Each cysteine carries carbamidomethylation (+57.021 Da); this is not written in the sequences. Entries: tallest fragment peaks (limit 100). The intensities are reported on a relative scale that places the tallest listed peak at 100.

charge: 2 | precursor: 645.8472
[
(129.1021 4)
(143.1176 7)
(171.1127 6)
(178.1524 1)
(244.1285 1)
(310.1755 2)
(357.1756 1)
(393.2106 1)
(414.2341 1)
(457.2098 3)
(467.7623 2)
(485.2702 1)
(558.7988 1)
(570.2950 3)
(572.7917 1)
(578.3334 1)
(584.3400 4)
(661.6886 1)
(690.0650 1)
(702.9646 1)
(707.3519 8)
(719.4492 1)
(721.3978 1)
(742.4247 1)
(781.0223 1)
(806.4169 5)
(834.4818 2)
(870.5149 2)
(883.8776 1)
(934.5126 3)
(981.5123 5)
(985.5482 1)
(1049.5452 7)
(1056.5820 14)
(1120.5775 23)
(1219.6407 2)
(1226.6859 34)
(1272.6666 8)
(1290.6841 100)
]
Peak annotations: y2 at 310.1755, y3 at 457.2098, y4 at 570.2950, y5 at 707.3519, y6 at 806.4169, y7 at 934.5126, y7++ at 467.7623, y8 at 1049.5452, y9 at 1120.5775, y10 at 1219.6407, b2 at 171.1127, b4 at 357.1756, b5 at 485.2702, b6 at 584.3400, b7 at 721.3978, b8 at 834.4818, b9 at 981.5123, b10++ at 572.7917, y1-H2O at 129.1021, y3-CH4SO at 393.2106, y6-CH4SO at 742.4247, y7-CH4SO at 870.5149, y8-CH4SO at 985.5482, y9-CH4SO at 1056.5820, a2 at 143.1176, precursor at 1290.6841, int(VADK) at 414.2341
Candidates:
1. AVADKVHLM(ox)YK, 99%
Formula: C58H95N15O16S; Theoretical neutral mass: 1289.6802 Da; Error: -0.3 ppm; Share of listed intensity explained: 80%; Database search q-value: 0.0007; From protein: E3 ubiquitin/ISG15 ligase TRIM25 (TRIM25, Q14258); Position in protein: 592-602; Organism: Homo sapiens; Neutral mass: 1289.680 Da

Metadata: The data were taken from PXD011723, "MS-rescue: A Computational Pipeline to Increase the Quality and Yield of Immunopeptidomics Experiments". The material is from Homo sapiens. There was no protease digestion in this experiment. These spectra were measured on Orbitrap Fusion Lumos.